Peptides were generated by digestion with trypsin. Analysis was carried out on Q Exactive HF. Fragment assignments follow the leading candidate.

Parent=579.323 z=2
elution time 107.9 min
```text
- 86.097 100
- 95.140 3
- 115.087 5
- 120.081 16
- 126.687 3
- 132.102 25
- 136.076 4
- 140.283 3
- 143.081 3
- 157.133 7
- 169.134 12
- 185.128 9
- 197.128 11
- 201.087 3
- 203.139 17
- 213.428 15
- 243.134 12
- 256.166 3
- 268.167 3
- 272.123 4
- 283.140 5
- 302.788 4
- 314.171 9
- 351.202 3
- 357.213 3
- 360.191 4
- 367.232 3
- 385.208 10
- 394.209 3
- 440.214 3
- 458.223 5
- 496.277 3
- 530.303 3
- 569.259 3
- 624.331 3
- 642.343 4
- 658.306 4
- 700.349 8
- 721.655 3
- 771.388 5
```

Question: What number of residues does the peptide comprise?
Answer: It has 12 residues.

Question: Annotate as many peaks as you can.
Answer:
86.097 → L/I immonium
115.087 → internal AA-CO
132.102 → y1
143.081 → internal AA
185.128 → y2-H2O
201.087 → internal EA
203.139 → y2
243.134 → b2
256.166 → y3-H2O
272.123 → internal EAA
314.171 → b3
357.213 → a4
385.208 → b4
642.343 → y7-H2O
700.349 → b7
771.388 → b8

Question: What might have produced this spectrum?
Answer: {"IEAALSDALAAL": "99%"}